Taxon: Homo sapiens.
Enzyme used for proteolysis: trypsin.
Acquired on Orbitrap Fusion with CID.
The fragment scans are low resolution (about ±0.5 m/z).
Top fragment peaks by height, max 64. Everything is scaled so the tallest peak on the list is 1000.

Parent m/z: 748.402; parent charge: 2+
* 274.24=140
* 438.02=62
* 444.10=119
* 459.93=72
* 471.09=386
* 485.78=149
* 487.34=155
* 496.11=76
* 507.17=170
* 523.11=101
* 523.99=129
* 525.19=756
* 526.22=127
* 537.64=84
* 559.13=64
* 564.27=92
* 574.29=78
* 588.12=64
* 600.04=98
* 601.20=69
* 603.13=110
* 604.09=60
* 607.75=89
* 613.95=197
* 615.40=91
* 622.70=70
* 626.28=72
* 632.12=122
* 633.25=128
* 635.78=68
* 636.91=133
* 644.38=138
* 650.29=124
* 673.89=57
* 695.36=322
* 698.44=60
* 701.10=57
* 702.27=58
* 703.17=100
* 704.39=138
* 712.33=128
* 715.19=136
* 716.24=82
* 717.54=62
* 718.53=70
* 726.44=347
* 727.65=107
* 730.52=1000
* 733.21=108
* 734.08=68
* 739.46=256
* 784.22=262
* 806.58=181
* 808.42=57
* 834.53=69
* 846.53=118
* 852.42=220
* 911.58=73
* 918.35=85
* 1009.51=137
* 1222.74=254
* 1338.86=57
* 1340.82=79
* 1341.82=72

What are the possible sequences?
[TMT6plex]-SK[Acetyl]YTTPSGEVR (99%)

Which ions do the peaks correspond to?
274.24 y2; 487.34 b2; 626.28 y6-H2O; 633.25 b3-NH3; 644.38 y6; 650.29 b3; 739.46 precursor-H2O^2; 834.53 b5-H2O; 846.53 y8; 852.42 b5; 1009.51 y9; 1222.74 b9

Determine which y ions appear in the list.
y2, y6, y8 and y9.

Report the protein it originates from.
Puromycin-sensitive aminopeptidase-like protein (NPEPPSL1, A6NEC2), residues 162 to 172 (not unique: other genes encoding it, 1).